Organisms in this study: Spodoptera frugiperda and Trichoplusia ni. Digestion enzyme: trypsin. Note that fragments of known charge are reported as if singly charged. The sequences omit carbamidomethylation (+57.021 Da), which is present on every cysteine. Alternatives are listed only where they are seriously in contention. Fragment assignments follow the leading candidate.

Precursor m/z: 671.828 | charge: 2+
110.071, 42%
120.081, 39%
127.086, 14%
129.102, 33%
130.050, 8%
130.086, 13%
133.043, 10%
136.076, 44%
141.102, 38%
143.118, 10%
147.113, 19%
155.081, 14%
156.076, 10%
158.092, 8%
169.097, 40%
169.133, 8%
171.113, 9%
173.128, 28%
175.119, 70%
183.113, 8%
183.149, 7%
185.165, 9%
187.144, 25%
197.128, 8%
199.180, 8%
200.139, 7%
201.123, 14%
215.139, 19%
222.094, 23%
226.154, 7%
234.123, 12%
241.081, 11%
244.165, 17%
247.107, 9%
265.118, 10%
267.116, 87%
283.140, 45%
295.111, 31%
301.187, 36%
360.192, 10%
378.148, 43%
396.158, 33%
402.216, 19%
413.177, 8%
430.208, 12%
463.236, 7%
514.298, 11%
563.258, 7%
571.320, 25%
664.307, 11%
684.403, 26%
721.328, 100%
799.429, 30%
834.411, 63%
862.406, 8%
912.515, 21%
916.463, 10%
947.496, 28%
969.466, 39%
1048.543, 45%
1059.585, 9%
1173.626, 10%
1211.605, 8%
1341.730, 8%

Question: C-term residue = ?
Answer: Arginine, written R.

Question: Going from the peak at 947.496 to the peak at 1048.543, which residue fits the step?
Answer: It works out to 101.047, which fits threonine (T) (residue mass 101.048).

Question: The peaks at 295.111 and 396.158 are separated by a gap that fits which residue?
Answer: A residue mass of 101.048, that of threonine (T), matches the observed gap of 101.047.

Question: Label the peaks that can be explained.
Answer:
m/z 133.043: imm C(cam)
m/z 136.076: imm Y
m/z 143.118: internal LG-CO
m/z 158.092: y1-NH3
m/z 171.113: internal LG
m/z 175.119: y1
m/z 187.144: internal TL-CO
m/z 197.128: internal TL-H2O
m/z 215.139: internal TL
m/z 247.107: internal YT-H2O
m/z 265.118: internal YT
m/z 267.116: a2
m/z 295.111: b2
m/z 378.148: b3-H2O
m/z 396.158: b3
m/z 563.258: y4
m/z 664.307: y5
m/z 721.328: y6
m/z 834.411: y7
m/z 947.496: y8
m/z 1048.543: y9
m/z 1211.605: y10

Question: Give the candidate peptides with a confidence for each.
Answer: MYTLLGTCLDR
Match confidence: 99%
Close rivals: none close

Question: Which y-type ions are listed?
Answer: y1, y4, y5, y6, y7, y8, y9 and y10.

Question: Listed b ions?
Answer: b2 and b3.

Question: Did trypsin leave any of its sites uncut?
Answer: No missed cleavages.

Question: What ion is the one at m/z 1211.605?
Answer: The peak at m/z 1211.605 comes from y10, that is, the last 10 residues (YTLLGTCLDR), charge 1+.